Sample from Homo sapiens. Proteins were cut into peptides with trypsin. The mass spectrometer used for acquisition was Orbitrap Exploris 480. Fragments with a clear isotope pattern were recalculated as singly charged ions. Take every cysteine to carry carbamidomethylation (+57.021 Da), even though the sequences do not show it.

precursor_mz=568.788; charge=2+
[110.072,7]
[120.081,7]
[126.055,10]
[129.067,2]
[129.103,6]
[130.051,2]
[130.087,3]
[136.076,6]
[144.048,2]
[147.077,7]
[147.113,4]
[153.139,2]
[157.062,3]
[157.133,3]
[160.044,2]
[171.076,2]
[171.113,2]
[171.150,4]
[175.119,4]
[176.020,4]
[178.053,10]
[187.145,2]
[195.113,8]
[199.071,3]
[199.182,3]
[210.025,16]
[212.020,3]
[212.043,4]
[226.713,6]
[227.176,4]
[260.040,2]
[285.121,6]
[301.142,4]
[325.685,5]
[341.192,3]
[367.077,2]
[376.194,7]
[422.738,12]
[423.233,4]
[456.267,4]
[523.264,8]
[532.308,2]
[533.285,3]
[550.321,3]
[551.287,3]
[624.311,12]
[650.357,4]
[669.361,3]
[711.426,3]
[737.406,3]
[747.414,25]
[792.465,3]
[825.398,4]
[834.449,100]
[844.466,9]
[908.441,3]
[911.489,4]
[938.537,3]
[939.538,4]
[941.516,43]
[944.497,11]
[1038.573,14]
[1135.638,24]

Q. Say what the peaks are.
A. y8 834.449, y6 624.311, y9-H2O 944.497, y5 523.264, a2 147.077, Imm-F 120.081, y4 376.194, b3-H2O 285.121, y1 175.119, b2-H2O 157.062

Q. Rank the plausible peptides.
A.
1) SSQPLTFGSGR, confident

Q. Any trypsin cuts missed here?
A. Zero missed sites.